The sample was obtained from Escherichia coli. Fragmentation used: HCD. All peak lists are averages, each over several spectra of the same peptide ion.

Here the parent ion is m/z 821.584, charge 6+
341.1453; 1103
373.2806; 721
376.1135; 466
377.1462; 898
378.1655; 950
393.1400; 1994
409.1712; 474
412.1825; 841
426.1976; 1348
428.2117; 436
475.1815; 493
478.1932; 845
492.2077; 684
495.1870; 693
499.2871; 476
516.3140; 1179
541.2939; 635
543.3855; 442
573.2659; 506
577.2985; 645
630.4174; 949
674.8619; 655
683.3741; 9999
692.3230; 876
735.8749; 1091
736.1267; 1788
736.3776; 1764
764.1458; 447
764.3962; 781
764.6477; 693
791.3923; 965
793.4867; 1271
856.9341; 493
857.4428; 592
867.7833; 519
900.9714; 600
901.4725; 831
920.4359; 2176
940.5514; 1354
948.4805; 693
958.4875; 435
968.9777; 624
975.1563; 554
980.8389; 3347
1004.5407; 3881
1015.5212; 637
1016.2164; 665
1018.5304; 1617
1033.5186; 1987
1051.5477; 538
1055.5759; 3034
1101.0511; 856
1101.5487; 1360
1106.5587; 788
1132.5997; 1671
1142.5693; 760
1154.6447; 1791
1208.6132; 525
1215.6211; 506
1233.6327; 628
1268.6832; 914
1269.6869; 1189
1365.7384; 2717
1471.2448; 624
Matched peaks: 341.1453 is internal-PNE; 377.1462 is internal-FND; 378.1655 is internal-DYV; 393.1400 is internal-NDY; 412.1825 is internal-PNEA; 428.2117 is internal-NEAL; 478.1932 is internal-TFND; 492.2077 is internal-NDYV; 499.2871 is y4-NH3; 516.3140 is y4; 541.2939 is internal-FQHK; 577.2985 is b5; 692.3230 is b6; 764.3962 is y12-NH3++; 791.3923 is b7; 856.9341 is y14-NH3++; 857.4428 is y14-NH3++ 13C; 900.9714 is y15++; 901.4725 is y15++ 13C; 920.4359 is b8; 948.4805 is y25+++; 958.4875 is y16++; 980.8389 is y26+++; 1004.5407 is y8; 1018.5304 is y27+++; 1033.5186 is b9; 1051.5477 is y28+++; 1101.0511 is y19++; 1101.5487 is y19++ 13C; 1208.6132 is y21++; 1215.6211 is b11-H2O; 1233.6327 is b11; 1269.6869 is y10
Best match: DKYGLDVELVTFNDYVLPNEALSKGDIDANAFQHKPYLDQQLK - high, 90%
Modifications: none | Theoretical neutral mass: 4923.4607 Da | Explained intensity: 47% | Source protein: D-methionine-binding lipoprotein MetQ (metQ, P28635) | Location: 55-97 | Species: Escherichia coli